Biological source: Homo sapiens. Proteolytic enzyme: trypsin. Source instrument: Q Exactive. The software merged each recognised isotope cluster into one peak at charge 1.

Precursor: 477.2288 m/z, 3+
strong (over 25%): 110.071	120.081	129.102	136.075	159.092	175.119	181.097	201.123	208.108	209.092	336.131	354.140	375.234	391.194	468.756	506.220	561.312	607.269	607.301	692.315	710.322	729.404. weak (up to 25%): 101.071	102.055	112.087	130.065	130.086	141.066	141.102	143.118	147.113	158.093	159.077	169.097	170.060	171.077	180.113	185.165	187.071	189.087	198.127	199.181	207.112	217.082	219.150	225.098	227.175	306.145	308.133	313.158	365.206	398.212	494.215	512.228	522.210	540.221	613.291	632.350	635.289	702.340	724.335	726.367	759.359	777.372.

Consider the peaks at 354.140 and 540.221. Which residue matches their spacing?
The gap comes to 186.081. The residue that fits is tryptophan (W), residue mass 186.079.

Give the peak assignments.
102.055 [a1+], 110.071 [imm(H)], 112.087 [imm(R-NH3)], 158.093 [y1-NH3+], 159.092 [imm(W)], 175.119 [y1+], 189.087 [a2+], 217.082 [b2+], 225.098 [int. SH], 336.131 [b3-H2O+], 354.140 [b3+], 391.194 [y3+], 506.220 [y4+], 512.228 [a4+], 522.210 [b4-H2O+], 540.221 [b4+], 607.269 [y5+], 607.301 [y10++], 635.289 [b5-H2O+], 692.315 [b6-H2O+], 702.340 [y6-H2O+], 710.322 [b6+], 759.359 [y7-H2O+], 777.372 [y7+]

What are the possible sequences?
ESHWIGLTDSER, confident

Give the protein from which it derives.
Collectin-12 (COLEC12, Q5KU26), residues 662 to 673.

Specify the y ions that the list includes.
y1, y3, y4, y5, y7 and y10.

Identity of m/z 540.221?
The peak at m/z 540.221 belongs to b4+, i.e. the first 4 residues (ESHW), charge 1+.

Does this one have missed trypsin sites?
There are none.